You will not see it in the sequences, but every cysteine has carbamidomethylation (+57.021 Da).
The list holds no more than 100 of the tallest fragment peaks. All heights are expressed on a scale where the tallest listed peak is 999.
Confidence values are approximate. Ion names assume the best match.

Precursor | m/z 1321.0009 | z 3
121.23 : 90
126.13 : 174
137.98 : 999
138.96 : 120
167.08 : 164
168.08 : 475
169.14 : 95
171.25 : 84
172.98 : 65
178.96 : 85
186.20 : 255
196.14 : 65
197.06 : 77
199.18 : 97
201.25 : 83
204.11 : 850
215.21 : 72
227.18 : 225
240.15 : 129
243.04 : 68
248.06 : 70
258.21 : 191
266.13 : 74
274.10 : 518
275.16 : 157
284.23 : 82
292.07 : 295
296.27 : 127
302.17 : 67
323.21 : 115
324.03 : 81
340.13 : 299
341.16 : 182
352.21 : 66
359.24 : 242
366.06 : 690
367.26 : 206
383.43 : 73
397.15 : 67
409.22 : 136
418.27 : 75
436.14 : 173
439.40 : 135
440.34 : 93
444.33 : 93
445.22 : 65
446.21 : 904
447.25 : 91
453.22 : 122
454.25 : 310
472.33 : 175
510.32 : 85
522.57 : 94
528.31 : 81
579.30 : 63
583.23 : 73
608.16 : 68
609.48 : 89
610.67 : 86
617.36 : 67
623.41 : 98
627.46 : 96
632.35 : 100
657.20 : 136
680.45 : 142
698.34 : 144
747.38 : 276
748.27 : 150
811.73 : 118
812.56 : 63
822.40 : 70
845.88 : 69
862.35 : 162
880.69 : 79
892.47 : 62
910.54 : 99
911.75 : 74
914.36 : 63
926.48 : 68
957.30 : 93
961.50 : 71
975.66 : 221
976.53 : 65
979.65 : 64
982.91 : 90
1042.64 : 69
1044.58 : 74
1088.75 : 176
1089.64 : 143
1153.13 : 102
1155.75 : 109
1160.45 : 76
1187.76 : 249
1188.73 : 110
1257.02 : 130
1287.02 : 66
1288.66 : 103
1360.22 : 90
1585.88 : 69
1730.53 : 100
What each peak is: 171.25: b(2), 240.15: b(3)-H2O, 248.06: y(2), 258.21: b(3), 444.33: a(5), 446.21: y(4), 447.25: y(4) isotope, 454.25: b(5)-H2O, 472.33: b(5), 528.31: y(5)-NH3, 632.35: y(6), 680.45: b(7)-H2O, 698.34: b(7), 747.38: y(7), 748.27: y(7) isotope, 862.35: y(8), 892.47: b(9)-H2O, 910.54: b(9), 957.30: y(18)++, 975.66: y(9), 976.53: y(9) isotope, 979.65: b(10)-H2O, 1088.75: y(10) or y(30)+++, 1187.76: y(11), 1188.73: y(11) isotope, 1257.02: y(23)++, 1288.66: precursor-H3PO4+++
Possible identities:
#1 LGSLTPEIVSTPSS(ph)PEEEDKSILNAVVLIDDSVPTTK (very weak, 35%)
#2 LGSLTPEIVST(ph)PSSPEEEDKSILNAVVLIDDSVPTTK (very weak, 30%)
#3 LGSLTPEIVS(ph)TPSSPEEEDKSILNAVVLIDDSVPTTK (very weak, 20%)
#4 LGSLTPEIVSTPS(ph)SPEEEDKSILNAVVLIDDSVPTTK (very weak, 10%)
These differ only in where the modification sits.
Protein's organism: Homo sapiens

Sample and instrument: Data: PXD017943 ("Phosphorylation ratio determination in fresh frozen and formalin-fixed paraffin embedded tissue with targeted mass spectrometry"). The sample derives from Homo sapiens. Experimental condition: material: formalin-fixed paraffin-embedded brain tissue; clinical group: glioblastoma multiforme. Source instrument: Orbitrap Fusion Lumos. Expect fragment mass errors of up to 0.5 m/z.